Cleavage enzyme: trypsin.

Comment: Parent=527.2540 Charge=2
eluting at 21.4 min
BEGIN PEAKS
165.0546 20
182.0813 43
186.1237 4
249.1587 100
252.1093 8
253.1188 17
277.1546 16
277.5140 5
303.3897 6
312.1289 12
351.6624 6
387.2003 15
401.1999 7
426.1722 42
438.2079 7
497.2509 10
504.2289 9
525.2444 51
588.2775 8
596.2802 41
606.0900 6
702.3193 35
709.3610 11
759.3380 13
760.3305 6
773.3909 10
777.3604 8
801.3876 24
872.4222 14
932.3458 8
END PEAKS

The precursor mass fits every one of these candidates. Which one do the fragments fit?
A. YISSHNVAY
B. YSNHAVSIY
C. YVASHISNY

The peptide is YISSHNVAY (A). Compare the matched b and y ions: 10 for A, 3 for B and 2 for C.

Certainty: very strong, 98%
Ion assignments:
- 182.0813: y1
- 249.1587: a2
- 252.1093: int(HN)
- 253.1188: y2
- 277.1546: b2
- 312.1289: int(SSH)
- 351.6624: b6(2+)
- 401.1999: b7(2+)
- 426.1722: int(SSHN)
- 438.2079: int(SHNV)
- 588.2775: b5
- 702.3193: b6
- 759.3380: y7-H2O
- 760.3305: y7-NH3
- 773.3909: a7
- 777.3604: y7
- 801.3876: b7
- 872.4222: b8